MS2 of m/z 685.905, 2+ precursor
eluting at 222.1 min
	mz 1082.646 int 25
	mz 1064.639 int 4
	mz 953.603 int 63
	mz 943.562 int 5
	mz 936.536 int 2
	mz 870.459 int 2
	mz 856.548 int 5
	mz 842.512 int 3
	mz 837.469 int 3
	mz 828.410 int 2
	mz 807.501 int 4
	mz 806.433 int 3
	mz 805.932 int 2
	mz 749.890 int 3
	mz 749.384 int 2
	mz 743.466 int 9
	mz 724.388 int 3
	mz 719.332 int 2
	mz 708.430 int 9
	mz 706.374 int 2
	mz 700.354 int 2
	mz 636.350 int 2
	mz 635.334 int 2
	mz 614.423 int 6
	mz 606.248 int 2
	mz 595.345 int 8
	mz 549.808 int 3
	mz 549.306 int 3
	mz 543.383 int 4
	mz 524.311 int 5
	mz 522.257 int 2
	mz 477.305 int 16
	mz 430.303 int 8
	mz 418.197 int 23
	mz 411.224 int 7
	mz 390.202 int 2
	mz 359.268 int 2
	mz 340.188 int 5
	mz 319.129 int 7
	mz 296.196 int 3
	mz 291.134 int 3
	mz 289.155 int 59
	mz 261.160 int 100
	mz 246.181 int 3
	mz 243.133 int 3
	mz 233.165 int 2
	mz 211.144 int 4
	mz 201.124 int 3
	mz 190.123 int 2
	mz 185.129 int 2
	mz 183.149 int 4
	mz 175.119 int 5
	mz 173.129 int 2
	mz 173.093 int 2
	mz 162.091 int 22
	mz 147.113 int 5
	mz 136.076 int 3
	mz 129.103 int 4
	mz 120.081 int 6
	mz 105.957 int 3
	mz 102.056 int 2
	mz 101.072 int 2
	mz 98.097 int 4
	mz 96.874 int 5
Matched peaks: a1 98.10, imm. E 102.06, y1-H2O 129.10, imm. Y 136.08, y1 147.11, internal-PL-CO 183.15, internal-AI 185.13, internal-PL 211.14, internal-LE 243.13, y2 246.18, a2 261.16, b2 289.16, internal-EPL 340.19, y3 359.27, a3 390.20, internal-PLEA 411.22, b3 418.20, y4 430.30, y9++ 477.31, internal-PLEAI 524.31, y5 543.38, internal-PLEAIA 595.35, y6 614.42, y7 743.47, b7 828.41, y8 856.55, y9 953.60, y10-H2O 1064.64, y10 1082.65
Candidates, best first:
1) [Delta:H(2)C(2)]-VYEPLEAIALVK, probability 80%
2) something else, probability 20%

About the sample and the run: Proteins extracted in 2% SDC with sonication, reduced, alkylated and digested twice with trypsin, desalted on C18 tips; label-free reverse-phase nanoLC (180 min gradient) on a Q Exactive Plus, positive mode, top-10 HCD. Conditions of this sample: organism: Synechococcus; treatment: cyanophage infection. Digestion: trypsin. MS/MS fragmentation: HCD.